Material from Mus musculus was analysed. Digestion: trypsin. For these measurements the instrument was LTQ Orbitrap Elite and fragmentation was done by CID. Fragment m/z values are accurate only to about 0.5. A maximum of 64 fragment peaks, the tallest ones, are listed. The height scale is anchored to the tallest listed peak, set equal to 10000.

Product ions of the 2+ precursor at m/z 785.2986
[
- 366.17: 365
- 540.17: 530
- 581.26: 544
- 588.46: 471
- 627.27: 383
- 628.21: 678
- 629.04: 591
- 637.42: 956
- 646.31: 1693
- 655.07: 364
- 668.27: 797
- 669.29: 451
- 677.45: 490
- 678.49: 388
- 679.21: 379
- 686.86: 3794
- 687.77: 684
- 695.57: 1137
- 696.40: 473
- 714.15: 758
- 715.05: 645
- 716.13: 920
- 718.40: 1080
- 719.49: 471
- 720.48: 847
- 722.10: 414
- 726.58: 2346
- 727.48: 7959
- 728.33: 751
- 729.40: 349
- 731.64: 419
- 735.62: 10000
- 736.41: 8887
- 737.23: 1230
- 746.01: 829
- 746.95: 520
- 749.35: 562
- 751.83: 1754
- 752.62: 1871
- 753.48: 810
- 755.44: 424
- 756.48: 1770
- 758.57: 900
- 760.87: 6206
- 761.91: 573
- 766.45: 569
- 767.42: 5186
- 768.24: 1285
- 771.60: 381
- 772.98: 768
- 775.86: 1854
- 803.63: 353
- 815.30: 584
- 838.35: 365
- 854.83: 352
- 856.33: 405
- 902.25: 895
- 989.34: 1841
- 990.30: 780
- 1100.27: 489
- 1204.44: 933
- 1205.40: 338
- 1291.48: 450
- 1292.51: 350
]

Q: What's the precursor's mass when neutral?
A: Taking the proton mass 1.00728 off the m/z and then multiplying by 2 gives 1568.583 Da.

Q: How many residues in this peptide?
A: Number of residues: 14.

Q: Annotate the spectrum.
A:
b3	366.17
y4	540.17
b5	581.26
y5	627.27
y12-H2O++	637.42
y12++	646.31
b6	668.27
b6 13C	669.29
y6	714.15
b7	755.44
y7	815.30
b8-H2O	838.35
b8	856.33
y8	902.25
y9	989.34
y9 13C	990.30
y11	1204.44
y11 13C	1205.40
y12	1291.48
y12 13C	1292.51

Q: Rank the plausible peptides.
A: DYSSQSSTSSS(ph)PEK - 90% or DYSSQSSTSS(ph)SPEK - 5%
The site of the modification is ambiguous.

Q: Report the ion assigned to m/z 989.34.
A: For m/z 989.34, the assignment is y9: the last 9 residues (SSTSSSPEK), charge 1+.